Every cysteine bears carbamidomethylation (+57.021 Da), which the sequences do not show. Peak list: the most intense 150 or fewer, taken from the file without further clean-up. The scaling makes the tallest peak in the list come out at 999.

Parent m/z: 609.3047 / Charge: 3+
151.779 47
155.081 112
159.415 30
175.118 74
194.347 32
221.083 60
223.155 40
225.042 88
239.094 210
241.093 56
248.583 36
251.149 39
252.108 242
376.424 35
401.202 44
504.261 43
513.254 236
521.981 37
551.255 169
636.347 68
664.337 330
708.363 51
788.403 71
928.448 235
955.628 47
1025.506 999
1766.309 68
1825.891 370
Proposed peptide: HNIDAIHPGYGFLSER
How sure: 90%
Modified residues: none
Chemical formula: C82H120N24O24
Theoretical neutral mass: 1824.8907 Da
Mass error: +0.8 ppm
Explained intensity: 78%
Bonds covered: 7 of 15
Source protein: Pyruvate carboxylase 1 (pyc-1, O17732)
Residues: 104-119
Taxon: Caenorhabditis elegans
Neutral mass: 1824.892 Da
Order not fixed by the main ion series: H1-N2, I3-A5, G9-Y10, G11-E15
Assignments: y1 at 175.118, y6 at 708.363, y8 at 928.448, y9 at 1025.506, y9^2+ at 513.254, b2 at 252.108, b5 at 551.255, b6 at 664.337, b7^2+ at 401.202, a6 at 636.347, precursor at 1825.891, int PG at 155.081, int IH-CO at 223.155, int IH at 251.149

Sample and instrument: The sample is from Caenorhabditis elegans. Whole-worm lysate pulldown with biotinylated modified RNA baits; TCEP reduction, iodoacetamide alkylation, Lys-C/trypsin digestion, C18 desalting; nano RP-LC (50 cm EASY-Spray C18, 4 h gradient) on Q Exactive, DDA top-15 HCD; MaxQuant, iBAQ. Sample conditions: material: whole worm lysate, RNA bait pulldown; time: gravid adult; medium: NGM plates with E. coli HB101. Proteins were proteolysed with trypsin. These spectra were measured on Q Exactive. Note that fragments of known charge are reported as if singly charged.